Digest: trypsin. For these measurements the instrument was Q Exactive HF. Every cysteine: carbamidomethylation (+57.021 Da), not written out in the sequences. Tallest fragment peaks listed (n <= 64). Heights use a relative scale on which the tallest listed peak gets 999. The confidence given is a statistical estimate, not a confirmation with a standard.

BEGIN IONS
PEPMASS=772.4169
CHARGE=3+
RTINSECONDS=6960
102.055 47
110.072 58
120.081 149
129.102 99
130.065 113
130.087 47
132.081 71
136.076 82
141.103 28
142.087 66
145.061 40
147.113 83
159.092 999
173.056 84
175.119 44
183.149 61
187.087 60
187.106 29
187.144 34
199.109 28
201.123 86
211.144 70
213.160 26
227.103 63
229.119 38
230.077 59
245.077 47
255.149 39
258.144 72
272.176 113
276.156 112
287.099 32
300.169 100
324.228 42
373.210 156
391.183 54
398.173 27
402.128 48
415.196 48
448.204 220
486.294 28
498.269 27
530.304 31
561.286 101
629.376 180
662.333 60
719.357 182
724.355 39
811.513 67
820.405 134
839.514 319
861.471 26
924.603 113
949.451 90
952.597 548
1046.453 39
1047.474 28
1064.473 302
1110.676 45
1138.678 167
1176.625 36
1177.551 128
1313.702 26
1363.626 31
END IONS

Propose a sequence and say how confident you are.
{"RPYIVPILWLN(deam)ETGTIGDEK": 0.99}

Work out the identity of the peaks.
159.092 (W immonium) | 952.597 (b8) | 839.514 (b7) | 1064.473 (y10) | 448.204 (y4) | 719.357 (y7) | 629.376 (b5) | 1138.678 (b9) | 373.210 (internal TGTI) | 820.405 (y8) | 1177.551 (y11) | 272.176 (internal LW-CO) | 924.603 (a8) | 276.156 (y2) | 561.286 (y5) | 300.169 (internal LW) | 129.102 (y1-H2O) | 949.451 (y9) | 201.123 (internal LN(deam)-CO) | 173.056 (internal GD) | 147.113 (y1) | 136.076 (Y immonium) | 258.144 (y2-H2O) | 211.144 (internal PI) | 183.149 (internal PI-CO) | 662.333 (y6) | 187.087 (y3-H2O 2+) | 391.183 (y3) | 415.196 (internal WLN(deam)) | 130.087 (y1-NH3) | 245.077 (internal N(deam)E) | 102.055 (E immonium) | 1110.676 (a9) | 324.228 (internal PIL) | 145.061 (internal GD-CO) | 1046.453 (y10-H2O) | 229.119 (internal LN(deam)) | 530.304 (b4) | 1363.626 (y12) | 213.160 (internal IV)

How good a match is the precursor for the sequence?
Calculated m/z 772.4142 implies an error of +3.4 ppm.